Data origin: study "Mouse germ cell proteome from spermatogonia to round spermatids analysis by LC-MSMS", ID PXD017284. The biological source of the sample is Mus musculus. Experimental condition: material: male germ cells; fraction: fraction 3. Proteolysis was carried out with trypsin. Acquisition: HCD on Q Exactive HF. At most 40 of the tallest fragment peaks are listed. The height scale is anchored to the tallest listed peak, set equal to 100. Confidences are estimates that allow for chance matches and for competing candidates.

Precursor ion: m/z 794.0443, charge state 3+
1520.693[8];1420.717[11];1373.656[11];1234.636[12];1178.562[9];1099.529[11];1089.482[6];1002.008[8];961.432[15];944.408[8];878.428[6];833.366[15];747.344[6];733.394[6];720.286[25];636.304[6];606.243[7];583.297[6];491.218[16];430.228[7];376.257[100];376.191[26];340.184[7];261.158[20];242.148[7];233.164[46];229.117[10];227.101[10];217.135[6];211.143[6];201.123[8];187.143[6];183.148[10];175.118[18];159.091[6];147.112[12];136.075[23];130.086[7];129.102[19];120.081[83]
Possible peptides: {"IFFSDIHFGNIQQINDDGSGR": "confident, 99%"}
Formula: C105H154N30O34
Calculated mass: 2379.1244 Da
Precursor mass error: -5.6 ppm
Explained intensity: 52%
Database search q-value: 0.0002
Protein: Prolow-density lipoprotein receptor-related protein 1 (Lrp1, Q91ZX7)
Location: 2256-2276
Species: Mus musculus
Order not fixed by the main ion series: I1-F2, F3-H7, F8-N10, G18-G20
Assigned peaks:
y1 +R	175.118
y4 +GSG	376.191
y5 +D	491.218
y6 +D	606.243
y7 +N	720.286
y8 +I	833.366
y9 +Q	961.432
y10 +Q	1089.482
y14	1520.693
b2 +IF	261.158
b10	1178.562
y9-NH3	944.408
a2	233.164
internal-DI-CO	201.123
internal-DI	229.117
internal-IQ	242.148
immonium F	120.081